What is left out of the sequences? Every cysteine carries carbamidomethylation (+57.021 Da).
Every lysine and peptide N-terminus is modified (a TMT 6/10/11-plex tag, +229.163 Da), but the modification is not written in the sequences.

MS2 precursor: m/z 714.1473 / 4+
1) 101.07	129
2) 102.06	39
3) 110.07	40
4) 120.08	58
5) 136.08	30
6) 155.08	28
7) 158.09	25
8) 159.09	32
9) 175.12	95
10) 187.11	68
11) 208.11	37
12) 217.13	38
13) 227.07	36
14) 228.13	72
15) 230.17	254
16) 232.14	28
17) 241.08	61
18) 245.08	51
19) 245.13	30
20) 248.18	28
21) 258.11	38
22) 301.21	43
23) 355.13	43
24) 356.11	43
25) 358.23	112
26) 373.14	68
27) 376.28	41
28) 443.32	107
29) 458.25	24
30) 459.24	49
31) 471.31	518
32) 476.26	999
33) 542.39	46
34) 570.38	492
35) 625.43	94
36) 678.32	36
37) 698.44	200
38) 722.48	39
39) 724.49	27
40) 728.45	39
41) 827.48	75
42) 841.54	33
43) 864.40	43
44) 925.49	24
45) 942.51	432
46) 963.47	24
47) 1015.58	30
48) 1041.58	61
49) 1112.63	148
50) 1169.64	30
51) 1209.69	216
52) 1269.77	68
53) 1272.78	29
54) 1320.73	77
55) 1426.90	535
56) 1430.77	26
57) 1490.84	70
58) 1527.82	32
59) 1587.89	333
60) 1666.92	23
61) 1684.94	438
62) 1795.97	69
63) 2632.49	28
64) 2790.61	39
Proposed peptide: AGIVQEDVQPPGLKVWSDPFGR - 99%
Molecular formula: C125[13C]8H207N31[15N]2O36
Precursor error: +0.4 ppm
Bond coverage: 18 of 21
Protein: Small integral membrane protein 20 (SMIM20, Q8N5G0)
Organism: Homo sapiens
Measured neutral mass: 2852.560 Da
Fragment ions: y(1) (175.12), y(2) (232.14), y(4) (476.26), y(6) (678.32), y(7) (864.40), y(8) (963.47), y(9) (1320.73), y(11) (1490.84), y(12) (1587.89), y(13) (1684.94), b(1) (301.21), b(2) (358.23), b(3) (471.31), b(4) (570.38), b(5) (698.44), b(6) (827.48), b(7) (942.51), b(8) (1041.58), b(9) (1169.64), y(1)-NH3 (158.09), y(4)-H2O (458.25), y(4)-NH3 (459.24), y(13)-H2O (1666.92), y(14)-NH3 (1795.97), b(7)-NH3 (925.49), a(3) (443.32), a(4) (542.39), int PG (155.08), int PF-CO (217.13), int ED-H2O (227.07), int VQ (228.13), int ED (245.08), int PF (245.13), int QE (258.11), int QED-H2O (355.13), int QED (373.14), int PGLK (625.43), int PPGLK (722.48), int PGLKV (724.49), imm. Q (101.07), imm. E (102.06), imm. F (120.08), imm. W (159.09), tag ion (230.17)

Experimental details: The sample was obtained from Homo sapiens. The proteins were cleaved with trypsin. Note that the instrument was Q Exactive HF-X. These are deconvoluted peaks, so an ion of higher charge, the precursor included, can appear at its 1+ m/z.